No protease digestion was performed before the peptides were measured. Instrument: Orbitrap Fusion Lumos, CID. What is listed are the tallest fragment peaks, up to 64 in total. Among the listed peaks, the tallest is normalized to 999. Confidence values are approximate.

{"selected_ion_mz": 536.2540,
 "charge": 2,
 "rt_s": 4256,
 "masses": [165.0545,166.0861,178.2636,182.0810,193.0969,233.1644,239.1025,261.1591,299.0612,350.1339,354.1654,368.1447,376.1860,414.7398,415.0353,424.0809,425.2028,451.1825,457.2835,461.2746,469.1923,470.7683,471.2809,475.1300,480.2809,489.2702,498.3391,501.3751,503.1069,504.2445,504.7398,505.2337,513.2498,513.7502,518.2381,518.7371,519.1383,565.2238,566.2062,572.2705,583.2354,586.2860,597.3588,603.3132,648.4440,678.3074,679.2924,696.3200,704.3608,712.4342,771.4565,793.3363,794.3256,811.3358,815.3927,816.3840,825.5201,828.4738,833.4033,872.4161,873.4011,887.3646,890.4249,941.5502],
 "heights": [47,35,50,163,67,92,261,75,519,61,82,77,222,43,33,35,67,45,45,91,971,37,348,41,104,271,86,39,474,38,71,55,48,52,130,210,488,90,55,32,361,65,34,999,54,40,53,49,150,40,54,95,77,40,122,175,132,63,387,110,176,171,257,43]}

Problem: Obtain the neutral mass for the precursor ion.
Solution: 1070.493 Da, the result of (m/z minus 1.00728) times 2.

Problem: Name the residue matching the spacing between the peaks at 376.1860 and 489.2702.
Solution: The match is leucine or isoleucine (L/I): gap 113.0842, residue mass 113.0841.

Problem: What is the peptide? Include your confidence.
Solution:
1. FLDLNTEGY - confident, 99%

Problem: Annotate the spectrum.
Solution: 182.0810 y1, 233.1644 a2, 239.1025 y2, 261.1591 b2, 350.1339 y3-H2O, 368.1447 y3, 376.1860 b3, 451.1825 y4-H2O, 461.2746 a4, 469.1923 y4, 489.2702 b4, 565.2238 y5-H2O, 566.2062 y5-NH3, 583.2354 y5, 586.2860 b5-NH3, 603.3132 b5, 678.3074 y6-H2O, 679.2924 y6-NH3, 696.3200 y6, 704.3608 b6, 793.3363 y7-H2O, 794.3256 y7-NH3, 815.3927 b7-H2O, 816.3840 b7-NH3, 833.4033 b7, 872.4161 b8-H2O, 873.4011 b8-NH3, 890.4249 b8

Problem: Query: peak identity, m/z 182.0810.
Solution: The ion y1 accounts for m/z 182.0810: the last residue (Y), charge 1+.

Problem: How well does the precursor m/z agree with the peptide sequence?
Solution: A theoretical m/z of 536.2533 puts the error at +1.3 ppm.